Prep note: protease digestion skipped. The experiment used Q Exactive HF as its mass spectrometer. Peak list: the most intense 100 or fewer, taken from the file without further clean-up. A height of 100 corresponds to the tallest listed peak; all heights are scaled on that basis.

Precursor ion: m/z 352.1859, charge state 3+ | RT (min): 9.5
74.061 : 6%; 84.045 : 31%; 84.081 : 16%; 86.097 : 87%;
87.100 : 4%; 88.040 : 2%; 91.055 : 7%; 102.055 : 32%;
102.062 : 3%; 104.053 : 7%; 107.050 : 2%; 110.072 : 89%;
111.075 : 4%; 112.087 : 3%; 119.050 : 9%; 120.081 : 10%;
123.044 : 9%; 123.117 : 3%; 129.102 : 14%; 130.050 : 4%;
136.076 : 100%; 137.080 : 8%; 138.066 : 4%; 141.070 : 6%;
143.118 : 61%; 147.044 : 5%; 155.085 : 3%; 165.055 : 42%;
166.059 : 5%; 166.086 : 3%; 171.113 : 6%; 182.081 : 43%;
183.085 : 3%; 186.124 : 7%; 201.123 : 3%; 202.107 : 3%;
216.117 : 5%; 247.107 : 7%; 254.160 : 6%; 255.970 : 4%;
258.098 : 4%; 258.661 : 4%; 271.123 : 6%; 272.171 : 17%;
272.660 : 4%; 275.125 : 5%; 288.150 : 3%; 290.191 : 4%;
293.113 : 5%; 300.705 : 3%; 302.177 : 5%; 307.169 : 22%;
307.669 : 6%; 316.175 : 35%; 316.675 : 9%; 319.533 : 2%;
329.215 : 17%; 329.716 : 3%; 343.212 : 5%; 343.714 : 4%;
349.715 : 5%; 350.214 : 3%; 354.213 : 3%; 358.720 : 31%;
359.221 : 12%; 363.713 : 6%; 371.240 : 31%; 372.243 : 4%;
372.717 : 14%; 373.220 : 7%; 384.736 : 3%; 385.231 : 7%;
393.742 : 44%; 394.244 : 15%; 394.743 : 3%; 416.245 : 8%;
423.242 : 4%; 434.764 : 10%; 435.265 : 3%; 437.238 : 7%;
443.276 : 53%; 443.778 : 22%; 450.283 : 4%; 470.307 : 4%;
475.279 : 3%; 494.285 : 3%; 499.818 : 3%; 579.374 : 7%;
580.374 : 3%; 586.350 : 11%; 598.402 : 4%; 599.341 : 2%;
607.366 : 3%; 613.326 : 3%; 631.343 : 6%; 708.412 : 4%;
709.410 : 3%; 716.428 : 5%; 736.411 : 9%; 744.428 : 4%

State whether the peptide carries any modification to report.
Nope.

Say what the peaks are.
* 182.08 = y1
* 275.13 = b2
* 138.07 = b2^2
* 216.12 = b3^2
* 272.66 = b4^2
* 631.34 = b5
* 316.18 = b5^2
* 744.43 = b6
* 372.72 = b6^2
* 437.24 = b7^2
* 293.11 = y2-H2O
* 613.33 = b5-H2O
* 307.17 = b5-H2O^2
* 363.71 = b6-H2O^2
* 716.43 = a6
* 470.31 = int(RISL)
* 494.29 = int(HRIS)
* 84.05 = E-H2O immonium
* 86.10 = L/I immonium
* 102.06 = E immonium
* 110.07 = H immonium
* 112.09 = R-NH3 immonium
* 136.08 = Y immonium
* 87.10 = L/I immonium 13C
* 111.08 = H immonium 13C
* 137.08 = Y immonium 13C
* 183.09 = y1 13C
* 307.67 = b5-H2O^2 13C
* 316.68 = b5^2 13C
* 373.22 = b6^2 13C

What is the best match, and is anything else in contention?
#1 HHRISLEY - confident, 98%